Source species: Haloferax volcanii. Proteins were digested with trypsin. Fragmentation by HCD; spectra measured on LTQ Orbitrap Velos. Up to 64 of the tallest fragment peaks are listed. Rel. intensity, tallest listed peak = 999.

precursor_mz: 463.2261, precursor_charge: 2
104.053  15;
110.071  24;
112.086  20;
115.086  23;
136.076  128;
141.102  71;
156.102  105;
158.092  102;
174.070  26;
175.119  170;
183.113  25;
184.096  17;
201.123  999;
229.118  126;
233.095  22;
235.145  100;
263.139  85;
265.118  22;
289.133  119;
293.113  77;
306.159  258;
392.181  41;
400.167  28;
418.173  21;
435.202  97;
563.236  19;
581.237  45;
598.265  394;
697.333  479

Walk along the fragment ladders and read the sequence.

The precursor at m/z 463.2261, charge 2+, has a neutral mass of 924.438 Da.

Series: y; read from: C-terminus; start: water plus a proton (19.018):
y1 175.119: +156.101 = R
y2 306.159: +131.040 = M
y3 435.202: +129.043 = E
y4 598.265: +163.063 = Y
y5 697.333: +99.068 = V
What remains between the final y ion and the whole peptide (MH+)? 228.11 = tentatively D + L/I, or E + V, or M + P, order unknown

From these steps alone: [gap 228.11]VYEMR.

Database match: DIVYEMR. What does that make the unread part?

228.11: DI, 228.111 by calculation
Total: 924.438 Da calculated, 924.438 Da from the precursor.

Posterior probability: 99%
Peak annotations: 175.12: y1; 306.16: y2; 435.20: y3; 598.27: y4; 697.33: y5; 229.12: b2; 158.09: y1-17; 289.13: y2-17; 418.17: y3-17; 581.24: y4-17; 201.12: a2; 235.15: int. VY-28; 263.14: int. VY; 265.12: int. YE-28; 293.11: int. YE; 392.18: int. VYE; 104.05: Imm-M; 112.09: Imm-R-17; 136.08: Imm-Y